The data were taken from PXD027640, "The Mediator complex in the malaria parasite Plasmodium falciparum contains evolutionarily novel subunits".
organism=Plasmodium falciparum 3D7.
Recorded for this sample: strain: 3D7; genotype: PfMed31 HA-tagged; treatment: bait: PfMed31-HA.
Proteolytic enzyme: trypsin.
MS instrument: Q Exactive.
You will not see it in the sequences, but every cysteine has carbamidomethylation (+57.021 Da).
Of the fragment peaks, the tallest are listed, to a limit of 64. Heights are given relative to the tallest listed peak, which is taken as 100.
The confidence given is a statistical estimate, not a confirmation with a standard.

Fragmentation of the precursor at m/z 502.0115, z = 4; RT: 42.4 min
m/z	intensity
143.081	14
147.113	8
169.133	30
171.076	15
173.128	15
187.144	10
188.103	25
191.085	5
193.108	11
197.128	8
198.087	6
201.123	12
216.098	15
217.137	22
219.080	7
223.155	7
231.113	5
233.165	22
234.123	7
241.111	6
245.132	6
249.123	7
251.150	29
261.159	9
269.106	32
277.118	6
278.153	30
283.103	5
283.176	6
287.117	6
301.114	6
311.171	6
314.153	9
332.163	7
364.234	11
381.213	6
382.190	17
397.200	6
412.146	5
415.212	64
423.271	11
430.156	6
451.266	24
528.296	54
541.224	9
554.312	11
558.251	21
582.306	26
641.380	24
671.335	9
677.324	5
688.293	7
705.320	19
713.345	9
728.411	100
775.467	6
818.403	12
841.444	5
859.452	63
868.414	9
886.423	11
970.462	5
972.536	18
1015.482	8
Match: NTIKEGNEFLMSILHMK, probability 99%
Mods: none | Formula: C88H145N23O26S2 | Precursor error: -0.2 ppm | Explained intensity: 72% | Protein match: High molecular weight rhoptry protein 2 (RhopH2, C0H571) | Taxon: Plasmodium falciparum
Assigned peaks: 147.11 y(1), 173.13 internal SI-CO, 188.10 a(2), 191.09 internal MS-CO, 198.09 b(2)-H2O, 201.12 internal SI, 216.10 b(2), 217.14 internal LM-CO, 219.08 internal MS, 223.16 internal LH-CO, 233.17 internal FL-CO, 241.11 internal HM-CO, 245.13 internal LM, 249.12 internal EF-CO, 251.15 internal LH, 261.16 internal FL, 269.11 internal HM, 277.12 internal EF, 278.15 y(2), 283.10 internal EGN-H2O, 301.11 internal EGN, 311.17 b(3)-H2O, 314.15 internal LMS-H2O, 332.16 internal LMS, 364.23 internal ILH, 382.19 internal LHM, 397.20 y(3)-H2O, 415.21 y(3), 430.16 internal EGNE, 451.27 internal SILH, 528.30 y(4), 641.38 y(5), 728.41 y(6), 841.44 y(7)-H2O, 859.45 y(7), 868.41 b(8)-H2O, 886.42 b(8), 972.54 y(8), 1015.48 b(9)-H2O